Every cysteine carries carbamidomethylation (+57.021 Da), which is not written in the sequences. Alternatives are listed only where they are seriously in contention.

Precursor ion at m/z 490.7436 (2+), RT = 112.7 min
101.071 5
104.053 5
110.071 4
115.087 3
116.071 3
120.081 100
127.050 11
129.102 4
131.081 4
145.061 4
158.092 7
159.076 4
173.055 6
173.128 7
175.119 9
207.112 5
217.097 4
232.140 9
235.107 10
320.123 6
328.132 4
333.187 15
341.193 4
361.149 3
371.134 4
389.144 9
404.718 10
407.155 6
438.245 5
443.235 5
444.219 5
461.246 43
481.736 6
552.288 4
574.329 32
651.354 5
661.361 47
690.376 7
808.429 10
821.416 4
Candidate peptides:
* GDFSIQTGR	99%
Precursor error: +0.3 ppm
Intensity explained: 82%
Order not shown by the fragments: G1-D2
Peak assignments:
101.071  imm(Q)
120.081  imm(F)
131.081  int(TG-CO)
145.061  a(2)
158.092  y(1)-NH3
159.076  int(TG)
173.055  b(2)
175.119  y(1)
207.112  int(FS-CO)
217.097  int(FS-H2O)
232.140  y(2)
235.107  int(FS)
320.123  b(3)
333.187  y(3)
389.144  b(4)-H2O
404.718  y(7)(2+)
407.155  b(4)
443.235  y(4)-H2O
444.219  y(4)-NH3
461.246  y(4)
481.736  parent-H2O(2+)
574.329  y(5)
661.361  y(6)
808.429  y(7)

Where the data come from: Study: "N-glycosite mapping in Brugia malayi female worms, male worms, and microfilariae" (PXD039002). Organism of origin: Brugia malayi. Sample conditions: material: whole worms; time: adult male; treatment: PNGase F deglycosylation in 18O water; extract: total tryptic peptides (no enrichment). Digestion: trypsin. The instrument in this experiment was Q Exactive.